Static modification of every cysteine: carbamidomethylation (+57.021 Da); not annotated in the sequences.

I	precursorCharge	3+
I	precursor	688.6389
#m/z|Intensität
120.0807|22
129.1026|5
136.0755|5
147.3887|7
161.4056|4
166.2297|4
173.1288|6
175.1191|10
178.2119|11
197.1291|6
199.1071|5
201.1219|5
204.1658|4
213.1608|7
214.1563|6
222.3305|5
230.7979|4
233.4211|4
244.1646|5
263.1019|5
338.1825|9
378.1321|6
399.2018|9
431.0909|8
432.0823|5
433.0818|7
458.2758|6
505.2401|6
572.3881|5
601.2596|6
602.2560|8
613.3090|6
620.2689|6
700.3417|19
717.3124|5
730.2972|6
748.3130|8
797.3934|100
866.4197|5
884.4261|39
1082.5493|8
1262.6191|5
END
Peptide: QLFDDELGDM(+15.99)SPSQFYR
Probability: 99%
Close rivals: none found
Chemical formula: C90H130N22O32S
Calculated mass: 2062.8942 Da
Precursor mass error: +0.3 ppm
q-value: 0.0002
Taxon: Trichoplusia ni
Observed mass: 2062.895 Da
Residues the ladder does not order: Q1-E6, G8-M10, Q14-F15
Peak annotations:
- 120.0807: Imm-F
- 136.0755: Imm-Y
- 175.1191: y1
- 214.1563: a2
- 263.1019: int FD
- 338.1825: y2
- 378.1321: int FDD
- 399.2018: y6^2
- 601.2596: b5-H2O
- 602.2560: y10^2
- 613.3090: y4
- 700.3417: y5
- 730.2972: b6-H2O
- 748.3130: b6
- 797.3934: y6
- 866.4197: y7-H2O
- 884.4261: y7

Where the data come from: The study's record names Spodoptera frugiperda and Trichoplusia ni. The sample: strain: High Five; material: cells; extract: tryptic peptides, high pH reversed-phase prefractionated; method: MaxQuant Andromeda peak list, HCD FTMS. Protease used: trypsin. The peak lists were processed by MaxQuant, which moves fragments of known charge to their 1+ m/z.